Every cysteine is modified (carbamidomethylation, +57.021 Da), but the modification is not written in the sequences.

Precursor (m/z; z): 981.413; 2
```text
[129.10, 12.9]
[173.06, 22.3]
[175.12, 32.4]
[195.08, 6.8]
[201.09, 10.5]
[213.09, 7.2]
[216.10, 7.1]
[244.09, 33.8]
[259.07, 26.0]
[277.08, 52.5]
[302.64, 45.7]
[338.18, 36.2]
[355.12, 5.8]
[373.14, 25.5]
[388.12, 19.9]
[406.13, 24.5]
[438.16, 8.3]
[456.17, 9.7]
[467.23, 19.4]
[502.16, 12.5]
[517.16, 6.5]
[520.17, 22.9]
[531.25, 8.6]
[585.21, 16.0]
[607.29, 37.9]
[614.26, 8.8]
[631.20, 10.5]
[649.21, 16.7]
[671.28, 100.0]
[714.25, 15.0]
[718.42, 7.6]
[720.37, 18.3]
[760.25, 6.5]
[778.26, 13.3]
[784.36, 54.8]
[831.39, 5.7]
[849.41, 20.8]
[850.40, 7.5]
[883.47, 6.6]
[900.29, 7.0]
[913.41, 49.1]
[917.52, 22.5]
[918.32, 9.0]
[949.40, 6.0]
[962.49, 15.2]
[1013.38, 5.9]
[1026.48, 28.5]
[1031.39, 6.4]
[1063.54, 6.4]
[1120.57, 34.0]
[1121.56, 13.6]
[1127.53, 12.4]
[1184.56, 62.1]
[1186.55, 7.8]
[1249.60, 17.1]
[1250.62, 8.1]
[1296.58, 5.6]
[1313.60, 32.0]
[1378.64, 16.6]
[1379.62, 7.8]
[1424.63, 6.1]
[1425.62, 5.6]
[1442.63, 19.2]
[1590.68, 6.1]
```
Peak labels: {"175.12": "y1+ +R", "338.18": "y2+ +Y", "467.23": "y3+ +E", "614.26": "y4+ +M(+15.99)", "671.28": "y5+ +G", "784.36": "y6+ +I", "913.41": "y7+ +E", "1026.48": "y8+ +L", "1127.53": "y9+ +T", "1184.56": "y10+ +G", "1313.60": "y11+ +E", "173.06": "b2+ +DG", "244.09": "b3+ +A", "373.14": "b4+ +E", "520.17": "b5+ +M(+15.99)", "649.21": "b6+ +E", "778.26": "b7+ +E", "607.29": "y5-CH4SO+", "720.37": "y6-CH4SO+", "849.41": "y7-CH4SO+", "962.49": "y8-CH4SO+", "1063.54": "y9-CH4SO+", "1249.60": "y11-CH4SO+", "1296.58": "y11-NH3+", "1378.64": "y12-CH4SO+", "1424.63": "y12-H2O+", "1425.62": "y12-NH3+", "355.12": "b4-H2O+", "456.17": "b5-CH4SO+", "502.16": "b5-H2O+", "585.21": "b6-CH4SO+", "631.20": "b6-H2O+", "714.25": "b7-CH4SO+", "760.25": "b7-H2O+", "918.32": "b9-H2O+", "1031.39": "b10-H2O+", "216.10": "a3+", "949.40": "p-CH4SO++", "201.09": "int(AE)", "259.07": "int(EM(+15.99)-H2O)", "277.08": "int(EM(+15.99))", "388.12": "int(EM(+15.99)E-H2O)", "406.13": "int(EM(+15.99)E)"}
Sequences that fit:
* DGAEM(+15.99)EEGTLEIGM(+15.99)EYR (prob. 0.99)
Mods: oxidation on M5 and oxidation on M14; Elemental formula: C79H124N20O34S2; Calculated mass: 1960.8030 Da; Intensity explained: 79%; Cleavages seen: 15 of 16; From protein: Vacuolar proton pump subunit B (LOC100845199, I1HYT9); Protein's organism: Brachypodium distachyon; Neutral mass: 1960.811 Da; Order not fixed by the main ion series: D1-G2

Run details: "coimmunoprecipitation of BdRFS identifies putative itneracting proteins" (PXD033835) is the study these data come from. The material is from Brachypodium distachyon. The study looks for proteins that interact with the Brachypodium distachyon Regulator of Stress and Flowering protein (BdRFS) in healthy leaf tissue. An N-terminally His-SUMO-tagged BdRFS, truncated by its first 45 residues to make it soluble, was used as bait for co-immunoprecipitation, and the eluted proteins were identified by LC-MS/MS. Protein digestion was performed with trypsin. Fragment spectra were generated by HCD and measured on Q Exactive HF.